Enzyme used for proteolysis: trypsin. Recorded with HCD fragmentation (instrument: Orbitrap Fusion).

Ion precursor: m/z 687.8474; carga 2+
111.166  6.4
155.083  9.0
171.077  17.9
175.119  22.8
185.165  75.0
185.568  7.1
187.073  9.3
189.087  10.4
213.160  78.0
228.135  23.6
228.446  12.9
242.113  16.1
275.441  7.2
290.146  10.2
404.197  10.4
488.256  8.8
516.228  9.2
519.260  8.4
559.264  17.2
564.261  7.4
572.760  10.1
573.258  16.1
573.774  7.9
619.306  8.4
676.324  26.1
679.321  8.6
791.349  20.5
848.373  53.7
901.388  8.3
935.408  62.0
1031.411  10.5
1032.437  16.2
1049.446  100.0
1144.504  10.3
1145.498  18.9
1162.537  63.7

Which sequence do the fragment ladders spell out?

The precursor is at m/z 687.8474, its charge is 2+, and its neutral mass is 1373.680 Da.

y series, read from the C-terminus, starting from water plus a proton (19.018):
y1 175.119: +156.101 = R
y2 290.146: +115.027 = D
y 619.306: +329.160 = an unresolved gap
y 676.324: +57.018 = G
y 791.349: +115.025 = maybe D
y 848.373: +57.024 = G
y 935.408: +87.035 = S
y 1049.446: +114.038 = N
y 1162.537: +113.091 = L/I
Gap from the last y ion to MH+: 212.15 = a gap (could be L/I + V, in either order)

Sequence with mass gaps: {212.15}LNSG{115.025}G{329.160}DR. I and L are not distinguished.

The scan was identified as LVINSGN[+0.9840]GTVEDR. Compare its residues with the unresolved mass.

LV weighs 212.152, for the gap of 212.15.
N[+0.9840] weighs 115.027, for the gap of 115.025.
TVE weighs 329.159, for the gap of 329.160.
The peptide's calculated mass is 1373.679 Da.

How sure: 99%
Identified fragments: y_1 175.119, a_2 185.165, b_2 213.160, internal-IN 228.135, y_2 290.146, y_10-H2O++ 516.228, y_11-H2O++ 572.760, y_11-NH3++ 573.258, y_5 619.306, y_6 676.324, precursor-NH3++ 679.321, y_7 791.349, y_8 848.373, y_9 935.408, y_10-NH3 1032.437, y_10 1049.446, y_11-H2O 1144.504, y_11-NH3 1145.498, y_11 1162.537